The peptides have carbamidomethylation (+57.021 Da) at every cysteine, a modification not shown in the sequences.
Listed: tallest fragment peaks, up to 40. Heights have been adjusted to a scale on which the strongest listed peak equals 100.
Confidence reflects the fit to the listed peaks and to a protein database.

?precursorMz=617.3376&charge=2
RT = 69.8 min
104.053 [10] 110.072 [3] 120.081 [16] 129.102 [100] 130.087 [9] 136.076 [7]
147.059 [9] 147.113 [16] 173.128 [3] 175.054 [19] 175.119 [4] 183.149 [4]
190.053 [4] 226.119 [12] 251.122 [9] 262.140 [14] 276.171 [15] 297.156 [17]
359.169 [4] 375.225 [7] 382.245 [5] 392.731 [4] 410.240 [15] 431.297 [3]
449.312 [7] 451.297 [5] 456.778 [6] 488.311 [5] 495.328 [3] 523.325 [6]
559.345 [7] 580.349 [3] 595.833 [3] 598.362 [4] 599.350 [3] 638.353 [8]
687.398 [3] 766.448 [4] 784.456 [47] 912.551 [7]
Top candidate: (carb)-MFKPQALLDK (firm, 99%)
Chemical formula: C56H92N14O15S
Calculated monoisotopic mass: 1232.6587 Da
Precursor error: +1.6 ppm
Share of listed intensity explained: 83%
Backbone bonds with an ion: 9 of 9
Species: Homo sapiens
Observed mass: 1232.661 Da
Annotation:
y1-H2O 129.102
y7 784.456
b1 175.054
int PQA 297.156
imm F 120.081
y1 147.113
int PQAL 410.240
int FK 276.171
y2 262.140
int PQ 226.119
imm M 104.053
a1 147.059
y1-NH3 130.087
int PQALLD 638.353
y3 375.225
y5 559.345
y8 912.551
int PQALL 523.325
y8++ 456.778
y4 488.311
y7-H2O 766.448
y7++ 392.731
y6 687.398

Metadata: The analysed material came from Homo sapiens. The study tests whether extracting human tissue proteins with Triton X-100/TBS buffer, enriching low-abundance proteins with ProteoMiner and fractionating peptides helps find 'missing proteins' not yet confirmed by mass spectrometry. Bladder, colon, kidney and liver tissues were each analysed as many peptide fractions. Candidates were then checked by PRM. Sample details: material: liver tissue; method: LC-MS/MS, Q Exactive HF. For digestion, trypsin was used. MS/MS fragmentation: HCD.